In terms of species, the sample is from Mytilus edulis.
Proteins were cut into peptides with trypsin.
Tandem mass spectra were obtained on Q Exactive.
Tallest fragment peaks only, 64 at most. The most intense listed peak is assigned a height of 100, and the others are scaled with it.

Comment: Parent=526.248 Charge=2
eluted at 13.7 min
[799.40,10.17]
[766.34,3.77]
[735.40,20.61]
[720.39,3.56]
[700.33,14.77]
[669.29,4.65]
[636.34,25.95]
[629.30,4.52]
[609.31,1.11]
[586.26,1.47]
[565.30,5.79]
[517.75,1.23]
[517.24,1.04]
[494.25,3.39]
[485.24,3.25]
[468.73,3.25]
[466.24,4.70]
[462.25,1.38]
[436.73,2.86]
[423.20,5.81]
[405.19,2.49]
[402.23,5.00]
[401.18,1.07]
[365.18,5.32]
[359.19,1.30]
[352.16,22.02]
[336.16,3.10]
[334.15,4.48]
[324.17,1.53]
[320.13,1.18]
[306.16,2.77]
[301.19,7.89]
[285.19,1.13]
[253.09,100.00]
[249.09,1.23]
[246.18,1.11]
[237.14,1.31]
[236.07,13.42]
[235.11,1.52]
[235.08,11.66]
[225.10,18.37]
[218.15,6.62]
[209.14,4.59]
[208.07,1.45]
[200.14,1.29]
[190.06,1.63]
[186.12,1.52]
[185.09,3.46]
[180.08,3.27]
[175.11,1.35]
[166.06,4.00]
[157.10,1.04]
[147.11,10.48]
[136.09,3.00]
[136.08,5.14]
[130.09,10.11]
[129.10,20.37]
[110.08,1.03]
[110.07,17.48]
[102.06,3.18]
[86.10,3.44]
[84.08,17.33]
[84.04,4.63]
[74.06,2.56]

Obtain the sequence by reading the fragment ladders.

Precursor m/z 526.248, charge 2+, neutral mass 1050.481 Da.

y ladder, starting at 19.018 for water plus a proton, read from the C-terminus:
y1 147.11: +128.09 = K
y2 218.15: +71.04 = A
y3 365.18: +147.03 = M(+15.99)
y4 466.24: +101.06 = T
y5 629.30: +163.06 = Y
y6 700.33: +71.03 = A
y7 799.40: +99.07 = V
From the last y ion up to MH+: 252.09 = maybe D + H; order not shown

b ions in order from the N-terminus, measured from a proton (1.007):
b2 253.09: +252.08 = maybe D + H; order not shown
b3 352.16: +99.07 = V
b4 423.20: +71.04 = A
b5 586.26: +163.06 = Y

That gives [252.08 Da]VAYTM[Oxidation]AK; these steps do not settle the rest.

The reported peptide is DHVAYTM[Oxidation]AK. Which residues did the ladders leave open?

DH accounts for the 252.08 gap (calc. 252.086).
The whole peptide comes to 1050.480 Da, against 1050.481 measured.

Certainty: 0.99
Matched peaks:
- y1, 147.11
- y2, 218.15
- y3, 365.18
- y4, 466.24
- y5, 629.30
- y6, 700.33
- y7, 799.40
- y8 2+, 468.73
- b2, 253.09
- b3, 352.16
- b4, 423.20
- b5, 586.26
- y1-H2O, 129.10
- y1-NH3, 130.09
- y2-H2O, 200.14
- y3-CH4SO, 301.19
- y4-CH4SO, 402.23
- y5-CH4SO, 565.30
- y6-CH4SO, 636.34
- y7-CH4SO, 735.40
- y8-CH4SO 2+, 436.73
- b2-H2O, 235.08
- b3-H2O, 334.15
- b4-H2O, 405.19
- a2, 225.10
- a3, 324.17
- p-CH4SO 2+, 494.25
- p-H2O 2+, 517.24
- HV-CO internal, 209.14
- AY internal, 235.11
- HV internal, 237.14
- TM[Oxidation] internal, 249.09
- TM[Oxidation]A internal, 320.13
- AYT internal, 336.16
- immonium T, 74.06
- immonium K-NH3, 84.08
- immonium H, 110.07
- immonium Y, 136.08